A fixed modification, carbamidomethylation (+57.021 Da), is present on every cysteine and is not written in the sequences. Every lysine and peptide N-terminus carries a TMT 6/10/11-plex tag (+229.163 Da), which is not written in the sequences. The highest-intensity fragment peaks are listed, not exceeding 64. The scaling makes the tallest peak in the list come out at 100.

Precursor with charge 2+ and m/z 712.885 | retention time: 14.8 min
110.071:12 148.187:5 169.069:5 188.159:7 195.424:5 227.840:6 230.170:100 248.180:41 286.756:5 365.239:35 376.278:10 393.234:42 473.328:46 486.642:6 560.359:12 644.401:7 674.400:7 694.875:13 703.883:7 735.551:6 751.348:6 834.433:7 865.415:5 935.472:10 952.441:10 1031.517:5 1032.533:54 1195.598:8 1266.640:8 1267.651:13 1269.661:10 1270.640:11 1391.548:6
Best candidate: YPTCNSPK - 99%
Chemical formula: C57[13C]8H103N13[15N]2O18S; Calculated monoisotopic mass: 1423.7535 Da; Share of listed intensity explained: 65%; Bond coverage: 7 of 7; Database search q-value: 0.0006; Organism: Homo sapiens
Peak annotations: 230.170 = cleaved tag, 365.239 = a1, 376.278 = y1, 393.234 = b1, 473.328 = y2, 560.359 = y3, 674.400 = y4, 703.883 = prec-H2O++, 834.433 = y5, 865.415 = b5, 935.472 = y6, 952.441 = b6, 1032.533 = y7

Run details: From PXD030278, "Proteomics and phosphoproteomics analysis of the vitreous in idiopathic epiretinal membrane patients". The analysed material came from Homo sapiens. Sample details: material: vitreous humor. enzyme=trypsin. Fragment spectra were generated by HCD and measured on Orbitrap Exploris 480.